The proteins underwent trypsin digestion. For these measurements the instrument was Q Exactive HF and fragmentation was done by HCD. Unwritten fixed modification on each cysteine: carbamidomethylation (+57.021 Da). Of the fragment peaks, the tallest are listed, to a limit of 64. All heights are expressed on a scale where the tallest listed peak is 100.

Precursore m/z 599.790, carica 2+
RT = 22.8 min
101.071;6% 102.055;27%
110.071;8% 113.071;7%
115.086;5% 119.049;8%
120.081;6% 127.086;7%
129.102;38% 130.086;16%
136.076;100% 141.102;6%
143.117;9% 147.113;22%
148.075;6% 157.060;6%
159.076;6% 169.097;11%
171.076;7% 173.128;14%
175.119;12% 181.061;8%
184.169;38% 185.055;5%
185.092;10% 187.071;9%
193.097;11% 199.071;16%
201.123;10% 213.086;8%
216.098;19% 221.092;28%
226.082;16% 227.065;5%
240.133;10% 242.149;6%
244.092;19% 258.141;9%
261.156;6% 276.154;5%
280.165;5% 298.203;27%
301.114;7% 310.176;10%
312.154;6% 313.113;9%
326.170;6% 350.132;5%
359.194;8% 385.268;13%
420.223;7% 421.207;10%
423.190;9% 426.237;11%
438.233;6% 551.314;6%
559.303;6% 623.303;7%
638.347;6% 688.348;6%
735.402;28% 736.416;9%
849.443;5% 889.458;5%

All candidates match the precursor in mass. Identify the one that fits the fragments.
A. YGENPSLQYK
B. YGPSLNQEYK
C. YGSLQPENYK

A, that is, YGENPSLQYK. Totals of matched b and y ions: 9 for A, 3 for B and 4 for C.

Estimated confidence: 0.99
Fragment ions: 101.07 = immonium Q, 102.06 = immonium E, 129.10 = y1-H2O, 130.09 = y1-NH3, 136.08 = immonium Y, 147.11 = y1, 193.10 = a2, 221.09 = b2, 301.11 = int. GEN, 310.18 = y2, 350.13 = b3, 359.19 = y6-H2O++, 420.22 = y3-H2O, 421.21 = y3-NH3, 426.24 = int. PSLQ, 438.23 = y3, 551.31 = y4, 638.35 = y5, 735.40 = y6, 849.44 = y7